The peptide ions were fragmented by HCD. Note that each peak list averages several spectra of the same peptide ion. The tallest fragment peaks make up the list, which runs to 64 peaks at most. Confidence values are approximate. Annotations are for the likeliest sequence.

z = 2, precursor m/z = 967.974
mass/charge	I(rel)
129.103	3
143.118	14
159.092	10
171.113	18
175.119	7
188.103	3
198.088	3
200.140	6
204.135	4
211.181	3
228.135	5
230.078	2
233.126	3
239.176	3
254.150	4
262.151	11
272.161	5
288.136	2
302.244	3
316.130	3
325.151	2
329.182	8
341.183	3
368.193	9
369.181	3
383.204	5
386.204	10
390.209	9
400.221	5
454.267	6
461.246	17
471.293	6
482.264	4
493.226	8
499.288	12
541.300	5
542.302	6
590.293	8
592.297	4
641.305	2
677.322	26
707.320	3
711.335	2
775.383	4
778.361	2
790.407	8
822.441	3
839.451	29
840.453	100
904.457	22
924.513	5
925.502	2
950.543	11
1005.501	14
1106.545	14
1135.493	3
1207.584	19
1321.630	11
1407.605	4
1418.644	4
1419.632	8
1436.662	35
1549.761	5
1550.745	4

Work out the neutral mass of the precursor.
Neutral mass = 2 × (m/z − 1.00728) = 1933.933 Da.

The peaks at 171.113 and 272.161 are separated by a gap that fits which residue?
The two peaks differ by 101.048; this matches threonine (T), residue mass 101.048.

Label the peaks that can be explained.
- 175.12: y1
- 262.15: y2
- 390.21: y3
- 461.25: y4
- 590.29: y5
- 677.32: y6
- 790.41: y7
- 904.46: y8
- 1005.50: y9
- 1106.55: y10
- 1207.58: y11
- 1321.63: y12
- 1436.66: y13
- 1549.76: y14
- 775.38: y14++
- 171.11: b2
- 272.16: b3
- 386.20: b4
- 499.29: b5
- 1418.64: y13-H2O
- 1419.63: y13-NH3
- 254.15: b3-H2O
- 368.19: b4-H2O
- 369.18: b4-NH3
- 482.26: b5-NH3
- 711.34: b7-NH3
- 143.12: a2
- 471.29: a5
- 200.14: internal-NL-CO
- 228.14: internal-NL
- 230.08: internal-N(+0.98)N
- 329.18: internal-TNL
- 1550.75: y14 isotope

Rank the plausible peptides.
AVTNLN(+0.98)NTTTNLSEAQSR
Probability correct: 0.90
Not ruled out: AVTNLNN(+0.98)TTTNLSEAQSR, 0.05

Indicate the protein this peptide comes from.
Flagellin (fliC, P04949), residues 438 to 455.